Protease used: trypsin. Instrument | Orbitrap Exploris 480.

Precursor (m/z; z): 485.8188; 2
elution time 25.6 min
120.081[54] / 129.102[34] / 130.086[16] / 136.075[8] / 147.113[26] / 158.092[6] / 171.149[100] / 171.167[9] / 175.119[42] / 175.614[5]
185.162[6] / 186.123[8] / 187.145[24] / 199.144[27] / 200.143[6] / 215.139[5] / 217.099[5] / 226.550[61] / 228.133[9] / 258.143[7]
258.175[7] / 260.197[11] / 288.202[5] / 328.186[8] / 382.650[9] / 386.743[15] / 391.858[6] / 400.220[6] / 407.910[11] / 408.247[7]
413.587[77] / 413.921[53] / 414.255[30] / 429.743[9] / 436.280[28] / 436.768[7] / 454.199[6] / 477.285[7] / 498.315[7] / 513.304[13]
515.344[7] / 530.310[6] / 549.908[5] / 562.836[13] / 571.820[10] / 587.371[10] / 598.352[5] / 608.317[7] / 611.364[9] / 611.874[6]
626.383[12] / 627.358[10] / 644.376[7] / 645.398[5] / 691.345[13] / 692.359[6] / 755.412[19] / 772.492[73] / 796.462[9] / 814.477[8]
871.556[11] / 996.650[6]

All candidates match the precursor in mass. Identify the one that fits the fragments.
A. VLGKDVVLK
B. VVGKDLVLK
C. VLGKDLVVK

Choice B, VVGKDLVLK. Per candidate, the matched b and y ions number 5 for A, 8 for B and 5 for C.

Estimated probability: 0.95
Interpreted peaks: 147.11 y1 | 260.20 y2 | 587.37 y5 | 772.49 y7 | 386.74 y7^2+ | 871.56 y8 | 436.28 y8^2+ | 199.14 b2 | 129.10 y1-H2O | 130.09 y1-NH3 | 171.15 a2 | 328.19 int. DLV | 400.22 int. VGKD